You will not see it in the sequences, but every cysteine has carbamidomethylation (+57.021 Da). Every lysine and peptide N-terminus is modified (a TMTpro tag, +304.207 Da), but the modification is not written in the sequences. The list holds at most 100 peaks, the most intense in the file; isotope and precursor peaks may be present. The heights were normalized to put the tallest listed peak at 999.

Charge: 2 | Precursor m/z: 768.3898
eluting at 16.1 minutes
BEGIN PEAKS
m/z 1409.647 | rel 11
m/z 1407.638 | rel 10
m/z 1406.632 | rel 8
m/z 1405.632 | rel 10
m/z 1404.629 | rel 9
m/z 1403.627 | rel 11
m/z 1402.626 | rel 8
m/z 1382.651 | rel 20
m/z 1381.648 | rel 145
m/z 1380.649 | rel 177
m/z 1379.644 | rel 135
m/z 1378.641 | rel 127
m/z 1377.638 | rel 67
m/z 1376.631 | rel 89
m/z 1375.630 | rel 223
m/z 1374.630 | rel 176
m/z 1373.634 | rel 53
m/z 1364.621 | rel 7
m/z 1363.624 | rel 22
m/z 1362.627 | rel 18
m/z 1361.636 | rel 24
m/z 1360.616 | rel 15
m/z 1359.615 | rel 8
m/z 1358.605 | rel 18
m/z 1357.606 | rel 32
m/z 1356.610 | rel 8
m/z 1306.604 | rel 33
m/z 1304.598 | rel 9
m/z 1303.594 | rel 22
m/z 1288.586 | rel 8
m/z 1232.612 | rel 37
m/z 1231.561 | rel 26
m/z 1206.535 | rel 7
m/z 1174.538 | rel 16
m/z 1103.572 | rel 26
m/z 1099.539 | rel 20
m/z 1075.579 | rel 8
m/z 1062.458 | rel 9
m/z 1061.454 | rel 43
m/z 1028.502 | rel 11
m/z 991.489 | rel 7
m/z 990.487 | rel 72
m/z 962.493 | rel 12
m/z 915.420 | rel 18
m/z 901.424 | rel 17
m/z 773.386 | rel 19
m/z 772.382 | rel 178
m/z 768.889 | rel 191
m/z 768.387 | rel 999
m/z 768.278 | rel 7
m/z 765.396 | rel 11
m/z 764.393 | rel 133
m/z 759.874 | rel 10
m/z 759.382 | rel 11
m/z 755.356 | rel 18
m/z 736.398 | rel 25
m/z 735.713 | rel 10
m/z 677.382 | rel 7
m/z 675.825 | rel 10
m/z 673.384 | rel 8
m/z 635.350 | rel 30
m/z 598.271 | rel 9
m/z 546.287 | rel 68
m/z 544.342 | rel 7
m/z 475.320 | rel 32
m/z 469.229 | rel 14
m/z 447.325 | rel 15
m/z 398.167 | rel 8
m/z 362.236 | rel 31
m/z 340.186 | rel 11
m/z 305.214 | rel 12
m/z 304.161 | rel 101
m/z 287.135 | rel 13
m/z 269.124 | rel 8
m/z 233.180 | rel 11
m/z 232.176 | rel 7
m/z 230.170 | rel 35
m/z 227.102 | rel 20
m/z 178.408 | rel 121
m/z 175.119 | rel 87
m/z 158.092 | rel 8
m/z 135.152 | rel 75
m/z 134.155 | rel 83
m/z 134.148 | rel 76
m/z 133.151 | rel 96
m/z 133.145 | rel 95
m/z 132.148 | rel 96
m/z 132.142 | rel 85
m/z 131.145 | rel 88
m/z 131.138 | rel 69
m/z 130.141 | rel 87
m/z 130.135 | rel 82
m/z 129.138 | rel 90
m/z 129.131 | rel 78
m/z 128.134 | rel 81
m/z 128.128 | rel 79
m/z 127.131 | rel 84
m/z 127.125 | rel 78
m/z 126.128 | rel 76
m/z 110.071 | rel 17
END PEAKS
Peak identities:
126.128: reporter ion
127.125: reporter ion
127.131: reporter ion
128.128: reporter ion
128.134: reporter ion
129.131: reporter ion
129.138: reporter ion
130.135: reporter ion
130.141: reporter ion
131.138: reporter ion
131.145: reporter ion
132.142: reporter ion
132.148: reporter ion
133.145: reporter ion
133.151: reporter ion
134.148: reporter ion
134.155: reporter ion
135.152: reporter ion
158.092: y1-NH3
175.119: y1
287.135: y2-NH3
304.161: y2
305.214: whole tag
340.186: int PEL
362.236: b1
447.325: a2
469.229: int EPEL
475.320: b2
546.287: y4
598.271: int PELEE
635.350: b3
736.398: a4
755.356: y6-NH3
759.382: p-H2O^2+
759.874: p-NH3^2+
764.393: b4
765.396: b4 isotope
768.387: p^2+
768.889: p^2+ isotope
772.382: y6
773.386: y6 isotope
901.424: y7
962.493: a6
990.487: b6
991.489: b6 isotope
1061.454: y8
1062.458: y8 isotope
1075.579: a7
1103.572: b7
1174.538: y9
1232.612: b8
Shortlist: {"GICEPELEER": 0.99}
Mods: only the fixed ones
Theoretical neutral mass: 1534.7622 Da
Precursor error: +1.9 ppm
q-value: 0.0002
Taxon: Homo sapiens
Neutral mass: 1534.765 Da

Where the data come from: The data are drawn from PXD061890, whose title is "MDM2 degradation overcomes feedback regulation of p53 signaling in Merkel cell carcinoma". Species of origin: Homo sapiens. For digestion, trypsin was used. Mass spectrometer: Orbitrap Fusion Lumos. Fragmentation method: HCD.